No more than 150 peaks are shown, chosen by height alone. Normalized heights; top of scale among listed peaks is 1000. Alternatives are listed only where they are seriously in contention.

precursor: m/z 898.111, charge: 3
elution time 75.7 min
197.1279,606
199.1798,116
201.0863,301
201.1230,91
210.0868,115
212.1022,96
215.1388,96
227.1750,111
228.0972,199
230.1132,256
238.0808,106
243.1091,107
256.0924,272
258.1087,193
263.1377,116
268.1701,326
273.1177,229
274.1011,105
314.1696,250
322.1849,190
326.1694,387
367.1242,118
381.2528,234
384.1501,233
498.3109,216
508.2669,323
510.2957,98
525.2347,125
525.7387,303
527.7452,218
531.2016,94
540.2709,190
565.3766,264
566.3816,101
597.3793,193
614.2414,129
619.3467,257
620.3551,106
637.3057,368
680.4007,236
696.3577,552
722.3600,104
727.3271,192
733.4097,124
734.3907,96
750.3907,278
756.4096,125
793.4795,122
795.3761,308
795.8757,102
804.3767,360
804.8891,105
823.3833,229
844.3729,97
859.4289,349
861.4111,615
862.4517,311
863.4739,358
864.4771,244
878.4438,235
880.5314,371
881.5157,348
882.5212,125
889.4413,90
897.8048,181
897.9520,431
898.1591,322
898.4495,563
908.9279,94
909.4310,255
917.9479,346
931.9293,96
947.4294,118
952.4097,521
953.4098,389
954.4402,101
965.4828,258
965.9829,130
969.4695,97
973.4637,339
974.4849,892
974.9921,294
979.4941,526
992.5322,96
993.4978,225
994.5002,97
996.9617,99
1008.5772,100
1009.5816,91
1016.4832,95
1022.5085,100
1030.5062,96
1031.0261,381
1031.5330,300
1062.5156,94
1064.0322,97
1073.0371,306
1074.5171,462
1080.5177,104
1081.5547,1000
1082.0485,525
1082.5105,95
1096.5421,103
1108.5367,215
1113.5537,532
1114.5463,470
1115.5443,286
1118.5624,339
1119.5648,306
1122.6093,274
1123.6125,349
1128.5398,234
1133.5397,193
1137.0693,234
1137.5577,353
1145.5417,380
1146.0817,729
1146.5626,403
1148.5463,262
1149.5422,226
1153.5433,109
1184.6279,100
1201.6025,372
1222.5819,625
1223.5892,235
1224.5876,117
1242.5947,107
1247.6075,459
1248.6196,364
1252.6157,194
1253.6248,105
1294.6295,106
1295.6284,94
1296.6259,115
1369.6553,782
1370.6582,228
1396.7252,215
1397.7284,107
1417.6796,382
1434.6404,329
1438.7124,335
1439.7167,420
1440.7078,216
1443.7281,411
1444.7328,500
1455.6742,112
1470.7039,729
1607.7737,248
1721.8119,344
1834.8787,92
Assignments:
  322.1849 y(2)
  508.2669 y(3)
  637.3057 y(4)
  750.3907 y(5)
  878.4438 y(6)
  979.4941 y(7)
  1108.5367 y(8)
  1369.6553 y(10)
  1607.7737 y(12)
  804.3767 y(12)²⁺
  1721.8119 y(13)
  861.4111 y(13)²⁺
  1834.8787 y(14)
  917.9479 y(14)²⁺
  974.4849 y(15)²⁺
  1031.0261 y(16)²⁺
  1081.5547 y(17)²⁺
  1146.0817 y(18)²⁺
  274.1011 b(3)
  531.2016 b(5)
  1222.5819 b(11)
  1470.7039 b(13)
  795.3761 y(12)-H2O²⁺
  908.9279 y(14)-H2O²⁺
  909.4310 y(14)-NH3²⁺
  965.4828 y(15)-H2O²⁺
  1022.5085 y(16)-NH3²⁺
  1073.0371 y(17)-NH3²⁺
  1137.0693 y(18)-H2O²⁺
  1201.6025 y(19)-NH3²⁺
  256.0924 b(3)-H2O
  384.1501 b(4)-H2O
  614.2414 b(6)-H2O
  727.3271 b(7)-H2O
  197.1279 int TI-H2O
  199.1798 int IL-CO
  212.1022 int TQ-H2O
  215.1388 int TI
  227.1750 int IL
  230.1132 int TQ
  258.1087 int QE
  795.8757 y(12)-H2O²⁺ M+1
  965.9829 y(15)-H2O²⁺ M+1
  974.9921 y(15)²⁺ M+1
  1031.5330 y(16)²⁺ M+1
  1082.0485 y(17)²⁺ M+1
  1223.5892 b(11) M+1
  1224.5876 b(11) M+2
  1370.6582 y(10) M+1
Top candidate: N[Deamidated]GTQETILLNHTFNETQIEWFR
How sure: 70%
Not ruled out: NGTQETILLNHTFNETQIEWFR picked at isotope +1 (confidence 25%)
Taxon: Homo sapiens

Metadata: The biological material was derived from Homo sapiens. The sample: strain: HCA2-hTert; material: primary fibroblasts; genotype: ATG7 knockout; treatment: heavy SILAC labeling (13C6 Arg, 13C6 Lys); time: 6 days of labeling; medium: SILAC MEM with 15% dialyzed FBS; setting: confluent quiescent culture. The spectra were recorded with HCD fragmentation.